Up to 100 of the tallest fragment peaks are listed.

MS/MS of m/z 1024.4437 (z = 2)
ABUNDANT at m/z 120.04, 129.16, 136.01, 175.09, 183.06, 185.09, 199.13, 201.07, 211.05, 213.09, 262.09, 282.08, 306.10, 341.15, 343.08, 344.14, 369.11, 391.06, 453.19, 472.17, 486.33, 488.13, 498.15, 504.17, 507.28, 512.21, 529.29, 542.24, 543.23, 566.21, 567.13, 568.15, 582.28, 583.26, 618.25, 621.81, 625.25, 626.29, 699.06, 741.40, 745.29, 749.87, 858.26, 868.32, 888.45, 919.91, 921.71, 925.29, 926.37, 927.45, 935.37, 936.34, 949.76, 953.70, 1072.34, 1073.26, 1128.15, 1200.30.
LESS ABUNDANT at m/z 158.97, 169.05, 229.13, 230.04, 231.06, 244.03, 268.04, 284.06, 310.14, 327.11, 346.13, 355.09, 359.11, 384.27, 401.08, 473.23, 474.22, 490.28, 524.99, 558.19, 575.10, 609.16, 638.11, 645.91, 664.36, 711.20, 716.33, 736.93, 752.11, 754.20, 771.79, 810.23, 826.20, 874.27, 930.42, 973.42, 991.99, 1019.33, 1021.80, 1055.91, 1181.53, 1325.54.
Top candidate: IVEC[Carbamidomethyl]TMNQFGNWDFMR
Estimated confidence: secure
Modified residues: carbamidomethylation on C4; Mass error: -1.1 ppm; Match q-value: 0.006
Marked peaks: immonium F 120.04, immonium W 158.97, y1 175.09, a2 185.09, b2 213.09, y2 306.10, y3 453.19, y4 568.15, b6-H2O 716.33, y5 754.20, y6 868.32, y7 925.29, y7 iso1 926.37, y8 1072.34, y9 1200.30

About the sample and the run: The study's record names Drosophila melanogaster and Homo sapiens. Recorded for this sample: strain: S2. Digestion protease: trypsin. MS used: Orbitrap Fusion. Fragments were measured at unit resolution, so match them within 0.5 m/z.